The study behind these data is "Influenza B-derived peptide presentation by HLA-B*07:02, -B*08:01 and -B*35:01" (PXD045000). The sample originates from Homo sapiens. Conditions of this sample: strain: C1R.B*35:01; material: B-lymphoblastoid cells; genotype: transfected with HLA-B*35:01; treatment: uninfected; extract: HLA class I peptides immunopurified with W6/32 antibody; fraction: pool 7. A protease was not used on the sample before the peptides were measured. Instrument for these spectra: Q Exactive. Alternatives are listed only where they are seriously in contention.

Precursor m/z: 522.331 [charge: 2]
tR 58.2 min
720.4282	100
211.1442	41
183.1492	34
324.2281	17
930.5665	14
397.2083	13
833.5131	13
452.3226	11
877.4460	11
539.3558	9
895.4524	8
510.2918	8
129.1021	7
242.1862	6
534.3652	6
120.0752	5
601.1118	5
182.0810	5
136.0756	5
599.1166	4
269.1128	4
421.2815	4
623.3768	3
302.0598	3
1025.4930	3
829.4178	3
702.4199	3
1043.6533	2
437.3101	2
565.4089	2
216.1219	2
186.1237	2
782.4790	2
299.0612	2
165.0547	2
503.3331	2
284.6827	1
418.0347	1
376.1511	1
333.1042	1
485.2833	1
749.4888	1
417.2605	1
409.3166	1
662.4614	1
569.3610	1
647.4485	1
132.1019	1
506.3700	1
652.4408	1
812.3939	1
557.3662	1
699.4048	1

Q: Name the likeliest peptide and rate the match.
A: IPLPLIKSY
Confidence: 99%

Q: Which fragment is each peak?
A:
- imm(Y), 136.08
- y(1), 182.08
- a(2), 183.15
- b(2), 211.14
- internal IK, 242.19
- y(2), 269.11
- b(3), 324.23
- y(3), 397.21
- y(7)^2+, 417.26
- b(4), 421.28
- internal LPLI, 437.31
- internal PLIK, 452.32
- a(5), 506.37
- y(4), 510.29
- b(5), 534.37
- internal PLIKS, 539.36
- y(5), 623.38
- b(6), 647.45
- internal PLPLIK, 662.46
- y(6)-18, 702.42
- y(6), 720.43
- y(7), 833.51
- y(8), 930.57
- p, 1043.65

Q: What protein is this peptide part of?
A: Cyclin-dependent kinase 2 (CDK2, P24941), residues 99 to 107.

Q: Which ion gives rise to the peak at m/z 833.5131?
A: The ion y(7) accounts for m/z 833.5131: the last 7 residues (LPLIKSY), charge 1+.

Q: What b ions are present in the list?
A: b2, b3, b4, b5 and b6.

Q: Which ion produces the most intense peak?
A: The ion observed at m/z 720.4282 is y(6). It represents the last 6 residues (PLIKSY), charge 1+.